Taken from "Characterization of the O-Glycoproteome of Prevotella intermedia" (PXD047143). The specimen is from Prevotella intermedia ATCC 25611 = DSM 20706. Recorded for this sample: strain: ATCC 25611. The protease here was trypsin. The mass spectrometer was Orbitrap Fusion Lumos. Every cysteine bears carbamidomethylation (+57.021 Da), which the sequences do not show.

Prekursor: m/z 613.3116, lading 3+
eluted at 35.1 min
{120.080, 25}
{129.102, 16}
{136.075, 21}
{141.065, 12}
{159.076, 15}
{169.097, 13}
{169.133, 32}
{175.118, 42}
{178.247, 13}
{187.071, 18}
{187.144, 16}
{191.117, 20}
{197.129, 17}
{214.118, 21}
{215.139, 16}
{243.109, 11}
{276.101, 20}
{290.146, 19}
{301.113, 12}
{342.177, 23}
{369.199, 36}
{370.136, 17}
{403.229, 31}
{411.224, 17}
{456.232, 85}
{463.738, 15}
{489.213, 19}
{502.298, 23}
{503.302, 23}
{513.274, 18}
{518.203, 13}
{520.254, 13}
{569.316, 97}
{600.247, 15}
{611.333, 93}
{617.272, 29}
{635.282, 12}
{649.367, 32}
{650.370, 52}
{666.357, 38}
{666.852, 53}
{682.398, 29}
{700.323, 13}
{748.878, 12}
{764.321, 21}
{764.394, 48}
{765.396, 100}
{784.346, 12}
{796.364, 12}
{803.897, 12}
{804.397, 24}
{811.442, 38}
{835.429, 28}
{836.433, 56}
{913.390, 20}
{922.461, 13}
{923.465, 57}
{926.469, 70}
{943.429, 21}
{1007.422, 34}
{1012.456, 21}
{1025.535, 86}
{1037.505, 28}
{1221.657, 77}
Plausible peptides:
#1 VNQM(ox)QPVVDEIISHGR: secure, 99%
Modified residues: oxidation on M4
Calculated mass: 1836.9152 Da
Mass error: -1.2 ppm
Backbone bonds with an ion: 13 of 15
Precursor neutral mass: 1836.913 Da
Residues whose order the peaks leave open: V1-N2, P6-V7
Labelled peaks: 175.12 = y1 +R, 369.20 = y3 +HG, 456.23 = y4 +S, 569.32 = y5 +I, 682.40 = y6 +I, 811.44 = y7 +E, 926.47 = y8 +D, 463.74 = y8 2+, 1025.54 = y9 +V, 513.27 = y9 2+, 1221.66 = y11 +PV, 611.33 = y11 2+, 748.88 = y13 2+ +M(ox)Q, 214.12 = b2 +VN, 342.18 = b3 +Q, 489.21 = b4 +M(ox), 617.27 = b5 +Q, 803.90 = b14 2+, 666.36 = y12-H2O 2+, 666.85 = y12-NH3 2+, 804.40 = y14-NH3 2+, 600.25 = b5-NH3, 796.36 = b7-NH3, 169.13 = int PV-CO, 197.13 = int PV, 243.11 = int NQ, 276.10 = int QM(ox), 411.22 = int PVVD, 518.20 = int NQM(ox)Q
Likely also present: ADNSADFVIDR, 2+, precursor 611.79. Ions: 187.07 = b2, 290.15 = y2, 301.11 = b3, 403.23 = y3, 502.30 = y4, 649.37 = y5, 764.39 = y6, 835.43 = y7, 922.46 = y8